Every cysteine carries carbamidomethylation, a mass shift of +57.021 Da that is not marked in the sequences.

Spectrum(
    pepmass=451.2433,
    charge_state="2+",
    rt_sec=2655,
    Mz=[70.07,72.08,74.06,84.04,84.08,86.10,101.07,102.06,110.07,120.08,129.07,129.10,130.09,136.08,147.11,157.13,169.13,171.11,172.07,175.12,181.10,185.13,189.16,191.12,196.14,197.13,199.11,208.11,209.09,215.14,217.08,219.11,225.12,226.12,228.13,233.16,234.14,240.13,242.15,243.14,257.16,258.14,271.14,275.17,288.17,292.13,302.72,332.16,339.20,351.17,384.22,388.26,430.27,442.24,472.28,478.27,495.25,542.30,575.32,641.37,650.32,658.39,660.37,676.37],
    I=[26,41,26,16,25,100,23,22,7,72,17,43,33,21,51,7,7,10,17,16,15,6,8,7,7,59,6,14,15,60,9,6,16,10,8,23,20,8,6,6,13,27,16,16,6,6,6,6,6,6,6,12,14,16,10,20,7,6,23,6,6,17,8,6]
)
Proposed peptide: QPTPPFSK
Confidence: 99%
Modifications: none; Chemical formula: C42H64N10O12; Precursor mass error: +1.7 ppm; Explained intensity: 40%; Cleavages seen: 5 of 7; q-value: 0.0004; Precursor neutral mass: 900.472 Da; Order taken from the database: Q1-P2, P5-F6
Ions assigned: 147.11 -> y1, 234.14 -> y2, 478.27 -> y4, 575.32 -> y5, 288.17 -> y5²⁺, 676.37 -> y6, 226.12 -> b2, 129.10 -> y1-H2O, 130.09 -> y1-NH3, 208.11 -> b2-H2O, 209.09 -> b2-NH3, 650.32 -> b6-H2O, 101.07 -> a1, 442.24 -> p-H2O²⁺, 332.16 -> PFS internal, 70.07 -> P immonium, 74.06 -> T immonium, 84.04 -> Q-NH3 immonium, 84.08 -> K-NH3 immonium, 120.08 -> F immonium

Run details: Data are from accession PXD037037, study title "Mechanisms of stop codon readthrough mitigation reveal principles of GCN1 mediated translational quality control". The study covers Caenorhabditis elegans and Homo sapiens. Digestion enzyme: trypsin. Precursors were fragmented using HCD; instrument: Q Exactive HF.